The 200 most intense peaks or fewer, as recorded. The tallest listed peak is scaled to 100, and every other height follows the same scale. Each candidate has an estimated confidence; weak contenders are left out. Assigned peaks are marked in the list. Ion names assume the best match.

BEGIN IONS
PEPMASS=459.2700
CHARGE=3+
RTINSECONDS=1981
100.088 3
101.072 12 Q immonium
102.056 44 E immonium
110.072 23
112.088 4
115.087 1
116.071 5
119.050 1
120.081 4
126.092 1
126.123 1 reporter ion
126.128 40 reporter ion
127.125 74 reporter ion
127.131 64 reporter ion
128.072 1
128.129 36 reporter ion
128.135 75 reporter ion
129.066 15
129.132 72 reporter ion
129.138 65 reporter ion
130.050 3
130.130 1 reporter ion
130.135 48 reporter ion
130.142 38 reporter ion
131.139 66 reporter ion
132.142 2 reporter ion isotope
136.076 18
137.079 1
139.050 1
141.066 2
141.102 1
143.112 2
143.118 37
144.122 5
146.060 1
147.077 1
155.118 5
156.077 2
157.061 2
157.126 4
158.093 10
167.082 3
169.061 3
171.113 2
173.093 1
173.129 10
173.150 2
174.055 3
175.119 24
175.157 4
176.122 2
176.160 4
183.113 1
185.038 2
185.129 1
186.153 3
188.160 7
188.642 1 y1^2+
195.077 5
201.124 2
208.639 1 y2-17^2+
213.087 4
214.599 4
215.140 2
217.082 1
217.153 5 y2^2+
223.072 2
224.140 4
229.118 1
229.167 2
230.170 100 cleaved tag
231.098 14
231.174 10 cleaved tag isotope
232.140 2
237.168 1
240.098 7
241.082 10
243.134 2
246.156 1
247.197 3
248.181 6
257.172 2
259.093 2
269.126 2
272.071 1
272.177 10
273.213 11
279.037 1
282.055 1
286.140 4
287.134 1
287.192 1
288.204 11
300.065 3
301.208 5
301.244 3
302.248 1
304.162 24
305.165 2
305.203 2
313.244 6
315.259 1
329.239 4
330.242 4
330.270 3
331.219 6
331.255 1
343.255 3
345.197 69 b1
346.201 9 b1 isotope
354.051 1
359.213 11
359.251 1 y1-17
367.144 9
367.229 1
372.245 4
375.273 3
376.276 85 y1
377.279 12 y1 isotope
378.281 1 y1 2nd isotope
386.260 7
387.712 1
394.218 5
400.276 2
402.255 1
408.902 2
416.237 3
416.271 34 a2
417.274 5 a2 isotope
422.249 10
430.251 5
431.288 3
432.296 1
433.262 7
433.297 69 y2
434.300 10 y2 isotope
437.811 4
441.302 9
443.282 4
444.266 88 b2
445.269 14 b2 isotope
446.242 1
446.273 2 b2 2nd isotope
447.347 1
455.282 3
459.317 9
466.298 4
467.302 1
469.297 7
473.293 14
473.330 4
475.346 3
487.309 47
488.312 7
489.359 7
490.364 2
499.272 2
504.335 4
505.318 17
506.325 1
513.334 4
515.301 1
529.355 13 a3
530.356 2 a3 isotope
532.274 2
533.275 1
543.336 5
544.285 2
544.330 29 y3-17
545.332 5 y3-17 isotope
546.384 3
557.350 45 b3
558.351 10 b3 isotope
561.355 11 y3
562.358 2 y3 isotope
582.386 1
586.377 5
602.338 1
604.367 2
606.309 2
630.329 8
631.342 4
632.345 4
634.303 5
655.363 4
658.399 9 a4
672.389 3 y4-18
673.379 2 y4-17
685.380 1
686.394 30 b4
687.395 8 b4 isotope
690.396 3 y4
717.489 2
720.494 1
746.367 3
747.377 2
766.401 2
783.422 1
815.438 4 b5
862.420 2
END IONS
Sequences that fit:
1. [+229.1629]-DVIEEQGK[+229.1629]	firm
Bond coverage: 7 of 7 | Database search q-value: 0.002 | Protein: Ryanodine receptor 1 (Ryr1, E9PZQ0) | Residues: 3944-3951 | Protein's organism: Mus musculus | Measured neutral mass: 1374.788 Da

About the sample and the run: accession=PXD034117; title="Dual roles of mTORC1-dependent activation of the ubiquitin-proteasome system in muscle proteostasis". The biological material was derived from Mus musculus. Recorded for this sample: material: skeletal muscle. Digestion: trypsin. The data come from Q Exactive HF.